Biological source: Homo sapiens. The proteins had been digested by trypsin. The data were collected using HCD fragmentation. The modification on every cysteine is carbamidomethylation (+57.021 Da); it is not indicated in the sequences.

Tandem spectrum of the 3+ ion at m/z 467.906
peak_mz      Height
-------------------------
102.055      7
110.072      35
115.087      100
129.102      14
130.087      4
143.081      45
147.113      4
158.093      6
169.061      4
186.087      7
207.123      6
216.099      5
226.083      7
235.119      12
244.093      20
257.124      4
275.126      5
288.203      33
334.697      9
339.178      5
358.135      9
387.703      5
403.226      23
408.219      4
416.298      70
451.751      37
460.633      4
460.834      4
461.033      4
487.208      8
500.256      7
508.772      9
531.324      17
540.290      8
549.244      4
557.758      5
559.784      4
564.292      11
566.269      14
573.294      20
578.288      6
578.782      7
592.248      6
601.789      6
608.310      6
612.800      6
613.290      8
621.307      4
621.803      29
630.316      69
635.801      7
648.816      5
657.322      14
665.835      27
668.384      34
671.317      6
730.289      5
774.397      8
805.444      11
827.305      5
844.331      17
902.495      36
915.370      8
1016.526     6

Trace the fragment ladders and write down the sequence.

The precursor is at m/z 467.906, its charge is 3+, and its neutral mass is 1400.696 Da.

y series, read from the C-terminus, beginning at water plus a proton (19.018):
y1 147.113: +128.095 = K
y3 416.298: +269.185 = possibly L/I + R
y4 531.324: +115.026 = D
y5 668.384: +137.060 = H
y6 805.444: +137.060 = H
y7 902.495: +97.051 = P
Spacing between the final y ion and MH+: 499.21 = a gap, not read here

Take a proton (1.007) as the start and read the b series from the N-terminus:
b2 143.081: +142.074 = possibly A + A
b3 257.124: +114.043 = N

Between the cleavages of b 257.124 and y 902.495, by the precursor mass: 243.09 = possibly D + Q, or E + N, or G + W

These steps get as far as [142.074]N[243.09]PHHD[269.185]K, leaving the gaps open.

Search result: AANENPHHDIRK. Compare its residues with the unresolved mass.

142.074 Da is AA, whose residues add up to 142.074.
243.09 Da is EN, whose residues add up to 243.086.
269.185 Da is IR, whose residues add up to 269.185.
Calculated mass 1400.691 Da; observed 1400.696 Da.

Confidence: confident
Peaks accounted for: 115.087 = a2, 416.298 = y3, 630.316 = y10++, 143.081 = b2, 451.751 = y7++, 902.495 = y7, 110.072 = immonium H, 668.384 = y5, 621.803 = y10-NH3++, 665.835 = y11++, 403.226 = y6++, 573.294 = y9++, 244.093 = internal NE, 531.324 = y4, 657.322 = y11-NH3++, 129.102 = y1-H2O, 235.119 = internal PH, 564.292 = y9-H2O++, 805.444 = y6, 508.772 = y8++, 358.135 = internal NEN, 334.697 = y5++, 487.208 = internal PHHD, 186.087 = internal AN, 102.055 = immonium E, 226.083 = internal NE-H2O, 500.256 = y8-NH3++, 207.123 = internal PH-CO, 158.093 = internal AN-CO, 216.099 = internal NE-CO, 275.126 = internal HH, 130.087 = y1-NH3, 257.124 = b3, 147.113 = y1, 621.307 = y10-H2O++